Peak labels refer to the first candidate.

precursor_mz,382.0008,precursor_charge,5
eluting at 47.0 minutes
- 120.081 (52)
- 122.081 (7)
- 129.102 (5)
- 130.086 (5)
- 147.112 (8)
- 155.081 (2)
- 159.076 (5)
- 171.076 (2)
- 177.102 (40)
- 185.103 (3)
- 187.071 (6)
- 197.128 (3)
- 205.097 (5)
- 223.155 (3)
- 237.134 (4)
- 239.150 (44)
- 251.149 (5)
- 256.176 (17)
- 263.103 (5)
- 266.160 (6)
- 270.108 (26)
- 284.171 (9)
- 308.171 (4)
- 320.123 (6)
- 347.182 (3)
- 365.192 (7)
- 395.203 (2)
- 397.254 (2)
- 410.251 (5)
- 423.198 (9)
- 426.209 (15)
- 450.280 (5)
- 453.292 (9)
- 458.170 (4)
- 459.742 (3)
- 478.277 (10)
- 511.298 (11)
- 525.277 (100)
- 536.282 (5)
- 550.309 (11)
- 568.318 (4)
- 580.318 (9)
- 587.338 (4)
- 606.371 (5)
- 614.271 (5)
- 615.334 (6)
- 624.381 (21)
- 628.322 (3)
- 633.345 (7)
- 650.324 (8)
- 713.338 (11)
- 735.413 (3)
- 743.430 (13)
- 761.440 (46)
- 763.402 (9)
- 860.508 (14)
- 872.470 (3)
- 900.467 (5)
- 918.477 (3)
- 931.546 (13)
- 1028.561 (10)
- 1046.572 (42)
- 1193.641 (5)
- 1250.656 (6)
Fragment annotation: 147.112: y1 +K; 284.171: y2 +H; 397.254: y3 +L; 511.298: y4 +N; 624.381: y5 +L; 761.440: y6 +H; 860.508: y7 +V; 931.546: y8 +A; 1046.572: y9 +D; 1193.641: y10 +F; 1250.656: y11 +G; 256.176: b2 +VR; 410.251: b4 +PG; 525.277: b5 +D; 713.338: b7 +MG; 129.102: y1-H2O; 130.086: y1-NH3; 266.160: y2-H2O; 1028.561: y9-H2O; 239.150: b2-NH3; 120.081: b2-NH3++; 155.081: PG internal; 159.076: DA-CO internal; 177.102: GF-CO internal; 187.071: DA internal; 205.097: GF internal; 223.155: HL-CO internal; 237.134: VH internal; 251.149: HL internal; 263.103: FD internal; 270.108: PGD internal; 308.171: AVH internal; 320.123: GFD internal; 365.192: HLN internal; 423.198: DAVH internal; 426.209: RPGD internal; 458.170: PGDMG internal; 478.277: HLNL internal
Rank 1: VRPGDMGFDAVHLNLHK - very strong, 99%
Molecular formula: C84H132N26O23S; Monoisotopic mass: 1904.9679 Da; Error: -0.2 ppm; Intensity explained: 81%; Protein match: Probable glycine dehydrogenase (decarboxylating) subunit 2 (gcvPB, P64219); Protein's organism: Staphylococcus aureus

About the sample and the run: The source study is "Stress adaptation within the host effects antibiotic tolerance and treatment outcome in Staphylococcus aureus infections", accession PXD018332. Organism(s): Staphylococcus aureus. Recorded for this sample: extract: insoluble protein fraction, trypsin digest. Digestion: trypsin. Measurements were performed with Q Exactive as the instrument.